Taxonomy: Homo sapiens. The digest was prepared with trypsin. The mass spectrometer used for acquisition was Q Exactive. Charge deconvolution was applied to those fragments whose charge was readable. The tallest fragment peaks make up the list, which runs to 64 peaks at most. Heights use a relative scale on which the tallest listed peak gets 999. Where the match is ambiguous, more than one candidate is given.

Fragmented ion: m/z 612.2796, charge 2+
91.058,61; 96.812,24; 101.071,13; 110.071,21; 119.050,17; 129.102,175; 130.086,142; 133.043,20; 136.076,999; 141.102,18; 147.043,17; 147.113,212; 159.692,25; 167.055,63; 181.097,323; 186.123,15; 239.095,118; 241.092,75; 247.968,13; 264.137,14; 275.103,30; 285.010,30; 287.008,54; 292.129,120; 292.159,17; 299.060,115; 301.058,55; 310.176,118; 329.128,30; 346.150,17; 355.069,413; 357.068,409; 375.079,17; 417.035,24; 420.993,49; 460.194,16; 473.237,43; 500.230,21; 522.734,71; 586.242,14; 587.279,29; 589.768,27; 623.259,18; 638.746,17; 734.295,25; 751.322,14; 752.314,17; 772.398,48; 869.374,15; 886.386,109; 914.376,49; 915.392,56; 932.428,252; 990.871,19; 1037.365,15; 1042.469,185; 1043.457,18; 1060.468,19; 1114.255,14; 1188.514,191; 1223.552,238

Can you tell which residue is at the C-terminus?
K = lysine.

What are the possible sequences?
YQC[+57.0215]K[+57.0215]NYYK
Chance of being right: 90%
Alternative assignments: n/a

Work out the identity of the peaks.
147.113 (y1) | 310.176 (y2) | 473.237 (y3) | 587.279 (y4) | 772.398 (y5) | 932.428 (y6) | 1060.468 (y7) | 292.129 (b2) | 751.322 (b5) | 914.376 (b6) | 129.102 (y1-H2O) | 130.086 (y1-NH3) | 915.392 (y6-NH3) | 1043.457 (y7-NH3) | 275.103 (b2-NH3) | 734.295 (b5-NH3) | 264.137 (a2) | 886.386 (a6) | 1223.552 (precursor) | 460.194 (C[+57.0215]K[+57.0215]N internal) | 623.259 (C[+57.0215]K[+57.0215]NY internal) | 101.071 (imm Q) | 133.043 (imm C(cam)) | 136.076 (imm Y)

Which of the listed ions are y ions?
y1, y2, y3, y4, y5, y6 and y7.

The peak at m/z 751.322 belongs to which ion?
m/z 751.322 is labelled b5, which refers to the first 5 residues (YQCKN), charge 1+.